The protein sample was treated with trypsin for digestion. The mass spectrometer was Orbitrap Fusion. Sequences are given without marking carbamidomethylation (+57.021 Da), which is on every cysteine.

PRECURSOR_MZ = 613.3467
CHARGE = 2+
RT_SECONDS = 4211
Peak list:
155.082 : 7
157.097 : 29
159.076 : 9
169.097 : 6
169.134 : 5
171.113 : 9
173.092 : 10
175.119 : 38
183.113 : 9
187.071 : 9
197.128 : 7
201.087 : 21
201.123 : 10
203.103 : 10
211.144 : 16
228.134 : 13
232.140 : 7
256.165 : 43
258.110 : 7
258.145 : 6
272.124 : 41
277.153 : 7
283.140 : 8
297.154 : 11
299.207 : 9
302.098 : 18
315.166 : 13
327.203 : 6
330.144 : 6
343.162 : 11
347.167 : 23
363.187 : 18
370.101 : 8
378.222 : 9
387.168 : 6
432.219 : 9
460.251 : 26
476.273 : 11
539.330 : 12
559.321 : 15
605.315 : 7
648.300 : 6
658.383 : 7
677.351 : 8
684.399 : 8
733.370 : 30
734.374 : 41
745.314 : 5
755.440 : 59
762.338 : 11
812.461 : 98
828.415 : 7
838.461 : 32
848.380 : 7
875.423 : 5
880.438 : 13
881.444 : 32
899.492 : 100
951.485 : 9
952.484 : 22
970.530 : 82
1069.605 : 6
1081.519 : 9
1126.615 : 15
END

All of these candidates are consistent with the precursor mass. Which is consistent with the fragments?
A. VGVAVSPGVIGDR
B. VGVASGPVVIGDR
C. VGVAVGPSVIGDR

B

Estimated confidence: 99%
Fragment ions: 155.082 internal GP, 157.097 b2+, 159.076 internal AS, 169.134 internal PV-CO, 171.113 internal VA, 175.119 y1+, 197.128 internal PV, 228.134 internal GVA, 256.165 b3+, 258.145 internal VAS, 299.207 a4+, 315.166 internal GVAS, 327.203 b4+, 330.144 y3-NH3+, 347.167 y3+, 378.222 y7++, 460.251 y4+, 559.321 y5+, 658.383 y6+, 755.440 y7+, 812.461 y8+, 899.492 y9+, 970.530 y10+, 1069.605 y11+, 1126.615 y12+
Likely interfering peptide: AAEAFGAELSEK (2+, m/z 611.80): 272.124 b3+, 343.162 b4+, 363.187 y3+, 476.273 y4+, 605.315 y5+, 733.370 y7+, 880.438 y8+